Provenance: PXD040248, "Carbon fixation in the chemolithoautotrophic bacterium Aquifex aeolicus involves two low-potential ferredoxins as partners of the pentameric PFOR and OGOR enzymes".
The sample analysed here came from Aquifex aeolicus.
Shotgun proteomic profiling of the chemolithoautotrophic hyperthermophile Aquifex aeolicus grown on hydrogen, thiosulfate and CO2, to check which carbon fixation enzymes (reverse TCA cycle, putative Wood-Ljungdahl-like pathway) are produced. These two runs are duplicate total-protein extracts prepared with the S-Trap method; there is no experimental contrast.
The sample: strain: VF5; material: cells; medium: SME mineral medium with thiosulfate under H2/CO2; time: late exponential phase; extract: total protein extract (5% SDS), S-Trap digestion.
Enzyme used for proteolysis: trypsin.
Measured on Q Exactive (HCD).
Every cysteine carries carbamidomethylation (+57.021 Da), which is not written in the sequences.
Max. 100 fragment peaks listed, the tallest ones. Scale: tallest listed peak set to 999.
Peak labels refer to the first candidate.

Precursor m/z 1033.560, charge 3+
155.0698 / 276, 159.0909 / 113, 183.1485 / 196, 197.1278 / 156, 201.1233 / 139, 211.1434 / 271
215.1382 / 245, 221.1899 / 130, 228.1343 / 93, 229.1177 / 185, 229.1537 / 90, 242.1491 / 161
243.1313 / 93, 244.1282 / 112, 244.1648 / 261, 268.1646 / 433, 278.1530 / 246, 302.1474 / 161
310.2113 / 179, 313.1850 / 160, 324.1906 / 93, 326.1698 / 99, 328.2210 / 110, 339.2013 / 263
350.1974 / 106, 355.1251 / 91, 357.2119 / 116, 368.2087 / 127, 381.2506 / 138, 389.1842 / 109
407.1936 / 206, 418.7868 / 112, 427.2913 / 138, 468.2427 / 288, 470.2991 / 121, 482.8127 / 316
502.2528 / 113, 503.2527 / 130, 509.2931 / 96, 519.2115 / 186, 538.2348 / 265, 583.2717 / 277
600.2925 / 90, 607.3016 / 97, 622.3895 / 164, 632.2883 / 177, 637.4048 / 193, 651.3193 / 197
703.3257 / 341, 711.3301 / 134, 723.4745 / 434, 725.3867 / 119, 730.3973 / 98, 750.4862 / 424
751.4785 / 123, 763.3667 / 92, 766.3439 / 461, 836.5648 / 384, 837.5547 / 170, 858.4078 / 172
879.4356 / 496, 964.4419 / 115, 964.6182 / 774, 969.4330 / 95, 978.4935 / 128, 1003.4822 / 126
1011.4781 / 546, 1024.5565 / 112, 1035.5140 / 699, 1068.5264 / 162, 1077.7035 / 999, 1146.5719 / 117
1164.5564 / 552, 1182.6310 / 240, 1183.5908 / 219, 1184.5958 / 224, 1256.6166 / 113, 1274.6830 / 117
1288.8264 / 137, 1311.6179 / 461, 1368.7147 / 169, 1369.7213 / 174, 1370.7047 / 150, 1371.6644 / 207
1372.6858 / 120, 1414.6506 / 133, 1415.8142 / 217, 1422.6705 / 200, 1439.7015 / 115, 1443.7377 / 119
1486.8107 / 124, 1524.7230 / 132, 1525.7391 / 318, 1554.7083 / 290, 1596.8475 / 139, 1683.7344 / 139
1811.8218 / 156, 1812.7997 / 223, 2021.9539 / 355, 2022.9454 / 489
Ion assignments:
183.1485,int(IP-28)
197.1278,b(2)-18
201.1233,int(ID-28)
211.1434,int(IP)
215.1382,b(2)
229.1177,int(ID)
242.1491,int(IQ)
268.1646,int(PVA)
278.1530,y(2)
310.2113,b(3)-18
313.1850,int(AIQ)
326.1698,y(5)(2+)
328.2210,b(3)
339.2013,int(QIP)
381.2506,int(PVAI)
389.1842,y(3)-18
407.1936,y(3)
418.7868,b(8)(2+)
468.2427,int(PLGAE)
482.8127,b(9)(2+)
538.2348,y(4)
583.2717,int(PLGAED)
622.3895,int(PVAIQI)
651.3193,y(5)
711.3301,y(12)-18(2+)
723.4745,b(7)
766.3439,y(6)
836.5648,b(8)
879.4356,y(7)
964.6182,b(9)
978.4935,y(8)
1011.4781,y(18)(2+)
1035.5140,y(9)
1077.7035,b(10)
1146.5719,y(10)-18
1164.5564,y(10)
1311.6179,y(11)
1422.6705,y(12)-17
1439.7015,y(12)
1554.7083,y(13)
1683.7344,y(14)
1811.8218,y(16)
2021.9539,y(18)
2022.9454,y(18) iso1
Call: LTIKPVAIQIPLGAEDQFEGVIDLMEMK
Assignment confidence: 0.99
Also possible: none in contention
Chemical formula: C140H232N32O42S2 | Calculated mass: 3097.6443 Da | Matched intensity: 60% | Cleavages seen: 20 of 27 | Source protein: Elongation factor G (fusA, O66428) | Position in protein: 159-186 | Species: Aquifex aeolicus | Neutral mass: 3097.658 Da